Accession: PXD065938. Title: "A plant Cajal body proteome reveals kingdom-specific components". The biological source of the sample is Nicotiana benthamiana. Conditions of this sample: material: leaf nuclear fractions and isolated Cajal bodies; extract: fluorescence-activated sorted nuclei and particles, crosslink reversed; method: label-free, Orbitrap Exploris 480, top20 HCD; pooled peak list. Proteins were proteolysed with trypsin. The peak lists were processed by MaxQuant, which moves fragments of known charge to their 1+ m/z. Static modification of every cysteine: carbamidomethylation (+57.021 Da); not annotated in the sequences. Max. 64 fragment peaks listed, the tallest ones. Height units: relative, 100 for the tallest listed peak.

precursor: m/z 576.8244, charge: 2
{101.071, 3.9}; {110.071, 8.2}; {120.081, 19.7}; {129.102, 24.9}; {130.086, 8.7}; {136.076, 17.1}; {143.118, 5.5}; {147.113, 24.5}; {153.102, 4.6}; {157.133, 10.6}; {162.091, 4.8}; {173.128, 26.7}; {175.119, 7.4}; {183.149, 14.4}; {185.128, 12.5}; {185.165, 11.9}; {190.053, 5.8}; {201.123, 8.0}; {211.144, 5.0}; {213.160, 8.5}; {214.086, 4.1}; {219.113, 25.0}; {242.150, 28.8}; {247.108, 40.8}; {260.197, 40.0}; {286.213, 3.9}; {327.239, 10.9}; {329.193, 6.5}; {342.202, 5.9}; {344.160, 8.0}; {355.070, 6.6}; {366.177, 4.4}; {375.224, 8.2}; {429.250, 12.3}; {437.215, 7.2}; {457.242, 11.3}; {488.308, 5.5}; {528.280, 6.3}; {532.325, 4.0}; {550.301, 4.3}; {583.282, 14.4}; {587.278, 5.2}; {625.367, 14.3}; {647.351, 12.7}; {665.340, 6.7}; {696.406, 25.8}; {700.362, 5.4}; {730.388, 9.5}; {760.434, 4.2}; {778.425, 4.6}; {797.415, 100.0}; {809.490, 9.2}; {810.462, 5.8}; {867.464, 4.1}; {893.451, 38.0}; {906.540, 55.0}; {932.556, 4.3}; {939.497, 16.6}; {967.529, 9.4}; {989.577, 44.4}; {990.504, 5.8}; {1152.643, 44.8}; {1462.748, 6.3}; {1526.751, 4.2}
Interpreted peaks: {"y1 +K": 147.113, "y2 +L": 260.197, "y3 +D": 375.224, "y4 +I": 488.308, "y5 +H": 625.367, "y6 +A": 696.406, "y7 +I": 809.490, "y8 +P": 906.540, "b2 +(+26)-YG": 247.108, "b3 +P": 344.160, "b4 +I": 457.242, "b5 +A": 528.280, "b6 +H": 665.340, "b7 +I": 778.425, "b8 +D": 893.451, "y1-H2O": 129.102, "y1-NH3": 130.086, "a1": 162.091, "a2": 219.113, "a4": 429.250, "parent": 1152.643, "IDL internal": 342.202, "HID internal": 366.177, "AHID internal": 437.215, "PIAHI internal": 532.325, "PIAHID internal": 647.351, "H immonium": 110.071, "Y immonium": 136.076}
Candidate peptides: {"(+26)-YGPIAHIDLK": "uncertain"}